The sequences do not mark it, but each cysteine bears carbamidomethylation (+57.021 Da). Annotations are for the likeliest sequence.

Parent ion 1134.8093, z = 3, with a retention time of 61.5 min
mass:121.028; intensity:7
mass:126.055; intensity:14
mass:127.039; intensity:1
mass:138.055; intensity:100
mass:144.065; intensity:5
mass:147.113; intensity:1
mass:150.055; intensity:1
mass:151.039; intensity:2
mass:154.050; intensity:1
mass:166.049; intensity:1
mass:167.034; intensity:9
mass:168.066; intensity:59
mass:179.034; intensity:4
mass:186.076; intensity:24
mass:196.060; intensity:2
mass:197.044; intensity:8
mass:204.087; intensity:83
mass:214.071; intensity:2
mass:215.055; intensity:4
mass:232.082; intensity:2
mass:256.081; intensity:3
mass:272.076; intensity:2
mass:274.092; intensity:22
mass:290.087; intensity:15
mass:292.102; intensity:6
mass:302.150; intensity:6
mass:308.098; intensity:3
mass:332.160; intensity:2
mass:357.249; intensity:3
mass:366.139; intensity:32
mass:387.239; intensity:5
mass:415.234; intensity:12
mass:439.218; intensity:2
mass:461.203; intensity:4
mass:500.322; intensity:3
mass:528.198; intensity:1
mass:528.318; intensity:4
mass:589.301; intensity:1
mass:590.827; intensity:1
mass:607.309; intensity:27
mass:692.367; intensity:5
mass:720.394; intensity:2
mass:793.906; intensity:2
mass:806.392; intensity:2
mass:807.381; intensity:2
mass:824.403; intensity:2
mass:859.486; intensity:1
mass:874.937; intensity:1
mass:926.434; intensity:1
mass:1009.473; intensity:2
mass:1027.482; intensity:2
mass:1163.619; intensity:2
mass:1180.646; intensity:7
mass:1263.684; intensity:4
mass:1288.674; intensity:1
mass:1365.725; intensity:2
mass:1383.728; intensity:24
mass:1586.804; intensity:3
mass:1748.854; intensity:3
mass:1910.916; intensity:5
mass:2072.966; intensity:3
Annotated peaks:
ion	m/z
y(1)	147.113
y(3)	357.249
b(7)	824.403
b(7)-H2O	806.392
b(7)-NH3	807.381
oxonium HexNAc fragment	138.055
oxonium HexNAc fragment	144.065
oxonium HexNAc-2H2O	168.066
oxonium HexNAc-H2O	186.076
oxonium HexNAc	204.087
oxonium NeuAc-H2O	274.092
oxonium NeuGc-H2O	290.087
oxonium NeuAc	292.102
oxonium NeuGc	308.098
oxonium HexHexNAc	366.139
oxonium Hex2HexNAc	528.198
Y0++	590.827
Y1++	692.367
Y2++	793.906
Y3++	874.937
Y0	1180.646
Y1	1383.728
Y2	1586.804
Y3	1748.854
Y4	1910.916
Y5	2072.966
Candidate peptides:
1. HAN(HexNAc4Hex5NeuAc1NeuGc1)WTLTPLK picked at isotope +1	highly likely
Formula: C139H221N21O76; Theoretical neutral mass: 3400.4074 Da; Intensity explained: 74%; Backbone bonds with an ion: 2 of 9; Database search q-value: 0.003; Precursor neutral mass: 3401.406 Da (M+1 peak); Residues the ladder does not order: H1-T7, P8-L9

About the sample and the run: Proteolytic enzyme: trypsin. Instrument | Q Exactive.